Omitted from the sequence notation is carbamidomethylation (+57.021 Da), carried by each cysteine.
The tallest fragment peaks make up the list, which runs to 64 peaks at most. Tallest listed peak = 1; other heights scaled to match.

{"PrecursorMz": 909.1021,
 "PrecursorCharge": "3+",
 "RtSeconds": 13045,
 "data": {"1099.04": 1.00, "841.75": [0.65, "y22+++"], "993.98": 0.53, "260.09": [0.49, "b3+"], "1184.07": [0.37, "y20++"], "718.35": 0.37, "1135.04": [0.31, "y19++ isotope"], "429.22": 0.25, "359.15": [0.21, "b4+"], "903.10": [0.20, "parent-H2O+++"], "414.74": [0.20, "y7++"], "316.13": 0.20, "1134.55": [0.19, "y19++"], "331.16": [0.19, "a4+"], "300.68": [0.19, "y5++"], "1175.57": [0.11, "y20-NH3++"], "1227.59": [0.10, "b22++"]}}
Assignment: SDGVVDMSMLEFSIRDDLDRTAPR (0.90)
Modifications: none | Elemental formula: C113H185N33O41S2 | Calculated mass: 2724.2847 Da | Error: -0.1 ppm | Explained intensity: 58% | From protein: Glutamine--tRNA ligase (glnS, Q88IU5) | Species: Pseudomonas putida | Observed mass: 2724.284 Da

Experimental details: The sample originates from Pseudomonas putida KT2440. Sample details: strain: PaW85 (KT2440 isogenic); material: whole cells; genotype: wild type; medium: M9 glucose + casamino acids; time: mid-log phase. Enzymatic digestion was performed using trypsin. For these measurements the instrument was LTQ Orbitrap XL.